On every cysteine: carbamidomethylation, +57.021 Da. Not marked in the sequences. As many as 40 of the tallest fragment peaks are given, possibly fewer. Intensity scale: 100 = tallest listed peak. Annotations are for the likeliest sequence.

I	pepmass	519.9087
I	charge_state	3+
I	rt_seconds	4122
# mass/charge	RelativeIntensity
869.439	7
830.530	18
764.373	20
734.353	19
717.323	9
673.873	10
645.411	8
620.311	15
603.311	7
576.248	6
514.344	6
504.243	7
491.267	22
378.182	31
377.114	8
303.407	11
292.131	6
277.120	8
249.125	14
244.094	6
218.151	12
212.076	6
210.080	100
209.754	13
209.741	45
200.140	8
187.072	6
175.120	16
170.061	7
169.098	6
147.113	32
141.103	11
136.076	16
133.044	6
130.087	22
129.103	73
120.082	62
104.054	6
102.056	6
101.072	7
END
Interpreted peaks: 147.113 is y1 +K | 218.151 is y2 +A | 378.182 is y3 +C | 491.267 is y4 +I | 620.311 is y5 +E | 734.353 is y6 +N | 200.140 is b2 +AK | 576.248 is b5 +CSE | 129.103 is y1-H2O | 130.087 is y1-NH3 | 717.323 is y6-NH3 | 377.114 is int(CSE) | 102.056 is Imm-E | 120.082 is Imm-F | 133.044 is Imm-C(cam)
Possible peptides:
#1 AKCSEFTNEICAK	secure, 99%
Molecular formula: C64H104N18O23S2
Mass error: +5.1 ppm
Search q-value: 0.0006
Taxon: Drosophila melanogaster
Residues whose order the peaks leave open: A1-K2, C3-E5, F6-T7

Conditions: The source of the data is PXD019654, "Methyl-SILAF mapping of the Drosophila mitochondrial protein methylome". organism=Drosophila melanogaster. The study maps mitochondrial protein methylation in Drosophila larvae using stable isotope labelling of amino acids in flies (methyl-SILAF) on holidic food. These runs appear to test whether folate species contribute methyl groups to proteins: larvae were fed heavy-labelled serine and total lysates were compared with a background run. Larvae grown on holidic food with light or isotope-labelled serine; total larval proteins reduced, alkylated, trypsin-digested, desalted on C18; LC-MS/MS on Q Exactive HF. Enzyme used for proteolysis: trypsin. The spectra were recorded with HCD fragmentation.